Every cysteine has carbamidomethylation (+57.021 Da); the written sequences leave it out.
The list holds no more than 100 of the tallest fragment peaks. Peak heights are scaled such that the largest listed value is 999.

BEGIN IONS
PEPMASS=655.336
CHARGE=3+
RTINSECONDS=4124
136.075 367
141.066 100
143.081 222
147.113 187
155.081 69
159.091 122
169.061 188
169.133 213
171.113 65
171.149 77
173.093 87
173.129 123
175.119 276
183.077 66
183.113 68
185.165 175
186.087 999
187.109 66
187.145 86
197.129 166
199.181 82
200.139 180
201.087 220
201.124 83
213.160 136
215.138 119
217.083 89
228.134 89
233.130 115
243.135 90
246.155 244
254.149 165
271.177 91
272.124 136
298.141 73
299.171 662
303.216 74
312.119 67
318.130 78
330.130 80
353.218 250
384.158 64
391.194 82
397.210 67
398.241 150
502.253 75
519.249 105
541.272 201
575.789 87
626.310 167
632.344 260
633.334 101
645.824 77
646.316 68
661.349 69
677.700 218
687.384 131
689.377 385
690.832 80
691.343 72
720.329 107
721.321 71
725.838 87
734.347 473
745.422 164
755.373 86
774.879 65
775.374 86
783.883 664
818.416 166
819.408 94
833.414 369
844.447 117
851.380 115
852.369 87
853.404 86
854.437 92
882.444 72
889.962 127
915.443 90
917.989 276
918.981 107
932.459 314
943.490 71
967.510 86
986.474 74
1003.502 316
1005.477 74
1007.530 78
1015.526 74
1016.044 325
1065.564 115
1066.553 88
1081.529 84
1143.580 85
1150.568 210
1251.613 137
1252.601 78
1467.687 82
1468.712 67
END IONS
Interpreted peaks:
- 175.119: y1 +R
- 303.216: y2 +K
- 689.377: y6
- 818.416: y7 +E
- 932.459: y8 +N
- 1003.502: y9 +A
- 502.253: y9 2+
- 1150.568: y10 +F
- 575.789: y10 2+
- 1251.613: y11 +T
- 626.310: y11 2+
- 690.832: y12 2+ +E
- 1467.687: y13 +S
- 734.347: y13 2+
- 783.883: y14 2+ +V
- 833.414: y15 2+ +V
- 889.962: y16 2+ +L
- 186.087: b2 +AN
- 299.171: b3 +L
- 398.241: b4 +V
- 915.443: y8-NH3
- 986.474: y9-NH3
- 725.838: y13-NH3 2+
- 774.879: y14-H2O 2+
- 775.374: y14-NH3 2+
- 169.061: b2-NH3
- 943.490: b9-H2O
- 271.177: a3
- 155.081: int. GP
- 185.165: int. LV-CO
- 187.109: int. VS
- 200.139: int. NL-CO
- 213.160: int. LV
- 217.083: int. SE
- 228.134: int. NL
- 318.130: int. SET
Rank 1: ANLVVSETFANEGPTMKR, probability 99%
Calculated mass: 1962.9833 Da | Measured neutral mass: 1962.986 Da | Stretches of unproven order: A1-N2, G13-M16

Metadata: Digestion enzyme: trypsin.